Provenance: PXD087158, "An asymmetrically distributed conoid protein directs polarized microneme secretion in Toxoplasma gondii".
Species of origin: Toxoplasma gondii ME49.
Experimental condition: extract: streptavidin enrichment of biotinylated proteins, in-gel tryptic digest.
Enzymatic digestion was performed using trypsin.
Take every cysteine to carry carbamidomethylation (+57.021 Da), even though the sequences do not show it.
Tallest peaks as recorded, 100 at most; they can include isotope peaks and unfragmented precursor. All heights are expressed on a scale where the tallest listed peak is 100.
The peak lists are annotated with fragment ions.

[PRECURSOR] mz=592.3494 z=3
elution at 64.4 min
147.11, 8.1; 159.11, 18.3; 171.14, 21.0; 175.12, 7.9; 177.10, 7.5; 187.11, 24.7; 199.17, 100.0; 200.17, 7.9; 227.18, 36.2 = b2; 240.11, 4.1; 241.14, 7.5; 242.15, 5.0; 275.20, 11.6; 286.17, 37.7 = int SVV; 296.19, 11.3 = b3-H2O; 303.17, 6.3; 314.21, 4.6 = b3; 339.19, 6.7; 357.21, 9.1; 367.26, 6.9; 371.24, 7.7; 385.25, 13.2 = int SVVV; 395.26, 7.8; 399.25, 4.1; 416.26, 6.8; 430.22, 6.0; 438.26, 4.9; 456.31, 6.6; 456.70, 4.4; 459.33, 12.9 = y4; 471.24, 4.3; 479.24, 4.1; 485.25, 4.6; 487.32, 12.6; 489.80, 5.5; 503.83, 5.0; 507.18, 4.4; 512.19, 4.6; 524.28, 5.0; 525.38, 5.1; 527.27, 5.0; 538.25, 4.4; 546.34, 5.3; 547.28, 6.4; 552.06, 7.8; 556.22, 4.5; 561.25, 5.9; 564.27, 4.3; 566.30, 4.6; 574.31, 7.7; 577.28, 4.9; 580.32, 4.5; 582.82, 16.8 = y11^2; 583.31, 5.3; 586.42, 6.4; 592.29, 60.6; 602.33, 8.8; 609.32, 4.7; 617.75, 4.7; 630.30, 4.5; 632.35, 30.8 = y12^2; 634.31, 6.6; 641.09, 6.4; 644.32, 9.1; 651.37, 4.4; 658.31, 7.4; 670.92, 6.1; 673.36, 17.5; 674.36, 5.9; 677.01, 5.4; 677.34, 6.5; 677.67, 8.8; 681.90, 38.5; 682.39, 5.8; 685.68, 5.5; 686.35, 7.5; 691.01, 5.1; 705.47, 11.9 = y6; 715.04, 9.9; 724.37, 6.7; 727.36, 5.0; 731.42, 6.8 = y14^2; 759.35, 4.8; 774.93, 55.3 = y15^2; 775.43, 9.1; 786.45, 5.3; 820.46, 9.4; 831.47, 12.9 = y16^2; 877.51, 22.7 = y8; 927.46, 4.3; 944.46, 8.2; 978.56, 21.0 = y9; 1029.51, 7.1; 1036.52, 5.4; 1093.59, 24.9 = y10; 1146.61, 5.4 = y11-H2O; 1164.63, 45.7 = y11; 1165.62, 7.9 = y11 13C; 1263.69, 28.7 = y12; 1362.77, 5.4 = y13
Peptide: LLSVVVADTGDFVALKK
How sure: 0.99
Modified residues: none
Elemental formula: C82H139N19O24
Intensity explained: 36%
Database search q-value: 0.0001
Protein: transaldolase (TGME49_229360, S8F088)
Taxon: Toxoplasma gondii
Precursor neutral mass: 1774.026 Da
Residues whose order the peaks leave open: G10-D11, F12-V13, A14-K17